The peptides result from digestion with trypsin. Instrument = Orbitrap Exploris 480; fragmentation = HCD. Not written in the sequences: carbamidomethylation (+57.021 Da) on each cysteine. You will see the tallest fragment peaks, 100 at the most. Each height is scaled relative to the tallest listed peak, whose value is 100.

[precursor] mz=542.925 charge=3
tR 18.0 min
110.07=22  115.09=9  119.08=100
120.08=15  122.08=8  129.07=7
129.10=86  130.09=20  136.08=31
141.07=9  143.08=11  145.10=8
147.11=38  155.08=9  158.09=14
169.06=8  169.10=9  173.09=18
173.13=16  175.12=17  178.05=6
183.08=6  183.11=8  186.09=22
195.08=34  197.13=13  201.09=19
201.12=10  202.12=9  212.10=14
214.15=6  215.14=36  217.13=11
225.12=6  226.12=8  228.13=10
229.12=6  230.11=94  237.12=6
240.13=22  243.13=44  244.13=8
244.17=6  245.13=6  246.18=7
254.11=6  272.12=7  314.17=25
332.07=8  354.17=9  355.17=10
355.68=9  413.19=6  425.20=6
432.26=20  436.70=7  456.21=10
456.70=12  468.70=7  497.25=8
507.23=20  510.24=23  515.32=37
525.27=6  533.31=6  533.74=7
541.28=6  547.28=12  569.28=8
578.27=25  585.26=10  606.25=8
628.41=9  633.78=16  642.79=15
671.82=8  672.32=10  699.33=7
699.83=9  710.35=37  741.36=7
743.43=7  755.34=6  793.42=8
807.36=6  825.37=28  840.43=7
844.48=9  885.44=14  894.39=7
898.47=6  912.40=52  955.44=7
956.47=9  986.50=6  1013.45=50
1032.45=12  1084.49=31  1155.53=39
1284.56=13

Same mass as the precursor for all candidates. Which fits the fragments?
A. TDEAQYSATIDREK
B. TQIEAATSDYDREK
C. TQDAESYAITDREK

B
Tally of matched b and y ions: 3 for A, 18 for B and 5 for C.

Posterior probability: 0.99
Peak labels: 230.11 (b2+), 129.10 (y1-H2O+), 912.40 (y7+), 1013.45 (y8+), 1155.53 (y10+), 147.11 (y1+), 710.35 (y5+), 136.08 (Imm-Y), 1084.49 (y9+), 825.37 (y6+), 314.17 (internal IEA), 578.27 (y10++), 432.26 (y3+), 507.23 (y8++), 130.09 (y1-NH3+), 633.78 (y11-H2O++), 642.79 (y11++), 212.10 (b2-H2O+), 1284.56 (y11+), 547.28 (y4+), 456.70 (y7++), 202.12 (a2+), 699.83 (y12++ 13C), 355.68 (y5++), 272.12 (internal EAA), 699.33 (y12++), 894.39 (y7-H2O+), 807.36 (y6-H2O+), 413.19 (y6++), 254.11 (internal EAA-H2O)